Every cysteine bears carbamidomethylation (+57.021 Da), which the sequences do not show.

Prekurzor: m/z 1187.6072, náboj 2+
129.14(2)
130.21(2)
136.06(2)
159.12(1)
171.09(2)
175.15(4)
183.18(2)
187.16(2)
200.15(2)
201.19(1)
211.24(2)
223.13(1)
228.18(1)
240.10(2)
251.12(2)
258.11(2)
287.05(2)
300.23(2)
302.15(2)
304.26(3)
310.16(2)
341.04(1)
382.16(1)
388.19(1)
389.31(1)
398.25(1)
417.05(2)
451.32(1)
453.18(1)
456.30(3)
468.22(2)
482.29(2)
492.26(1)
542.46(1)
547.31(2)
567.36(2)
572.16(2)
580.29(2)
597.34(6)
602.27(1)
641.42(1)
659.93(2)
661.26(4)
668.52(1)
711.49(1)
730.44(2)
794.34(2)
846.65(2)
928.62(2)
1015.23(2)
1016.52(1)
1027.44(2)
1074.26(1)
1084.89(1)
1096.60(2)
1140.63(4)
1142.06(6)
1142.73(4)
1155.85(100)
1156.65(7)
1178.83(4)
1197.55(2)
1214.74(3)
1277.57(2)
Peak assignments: {"y1 +R": 175.15, "y5": 547.31, "y11": 1214.74, "b5": 661.26, "b10-H2O": 1142.73, "precursor-H2O++": 1178.83}
Suggested sequence: M[Oxidation]RIEDLISSVPTGLWIGGEER [90%]
Mods: oxidation on M1; Formula: C103H168N28O34S; Calculated mass: 2373.1998 Da; Precursor mass error: +0.0 ppm; Explained intensity: 9%; Organism: Mycolicibacterium smegmatis; Precursor neutral mass: 2373.200 Da; Stretches of unproven order: M1-D5, L6-V10, P11-I16, G17-E20

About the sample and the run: The material is from Mycolicibacterium smegmatis. Sample details: material: whole cells; medium: Middlebrook 7H9; time: mid-exponential phase (OD600 0.8); genotype: nagA deletion mutant. The digestion used trypsin. Analysis was carried out on Orbitrap Fusion. Low-resolution MS/MS; allow 0.5 m/z on fragment masses.